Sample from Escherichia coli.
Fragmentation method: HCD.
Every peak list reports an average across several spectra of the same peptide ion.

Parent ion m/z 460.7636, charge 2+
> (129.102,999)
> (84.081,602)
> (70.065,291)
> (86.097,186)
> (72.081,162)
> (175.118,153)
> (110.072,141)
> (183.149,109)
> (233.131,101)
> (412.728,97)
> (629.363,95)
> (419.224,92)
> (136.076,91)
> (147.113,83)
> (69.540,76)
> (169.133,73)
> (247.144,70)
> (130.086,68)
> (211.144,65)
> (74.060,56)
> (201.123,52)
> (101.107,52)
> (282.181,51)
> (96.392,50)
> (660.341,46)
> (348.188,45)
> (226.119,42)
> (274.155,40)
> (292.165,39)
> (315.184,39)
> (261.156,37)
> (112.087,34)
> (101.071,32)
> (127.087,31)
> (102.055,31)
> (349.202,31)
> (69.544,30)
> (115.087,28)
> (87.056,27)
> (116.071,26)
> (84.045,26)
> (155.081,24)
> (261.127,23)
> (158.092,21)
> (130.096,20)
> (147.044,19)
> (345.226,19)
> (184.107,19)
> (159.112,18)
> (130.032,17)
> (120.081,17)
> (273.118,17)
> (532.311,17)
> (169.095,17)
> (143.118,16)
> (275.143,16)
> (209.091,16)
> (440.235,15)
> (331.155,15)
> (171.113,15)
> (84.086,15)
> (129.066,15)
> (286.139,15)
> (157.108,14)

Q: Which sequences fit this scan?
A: KYPIASNK
Confidence: 99%

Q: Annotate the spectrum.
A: y1 = 147.113 | y2 = 261.156 | y3 = 348.188 | y4 = 419.224 | y5 = 532.311 | y6 = 629.363 | y6(2+) = 315.184 | b2 = 292.165 | y1-H2O = 129.102 | y1-NH3 = 130.086 | b2-H2O = 274.155 | a1 = 101.107 | int. ASN = 273.118 | int. PIA = 282.181 | imm(P) = 70.065 | imm(K-NH3) = 84.081 | imm(L/I) = 86.097 | imm(N) = 87.056 | imm(Y) = 136.076

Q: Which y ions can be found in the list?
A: y1, y2, y3, y4, y5 and y6.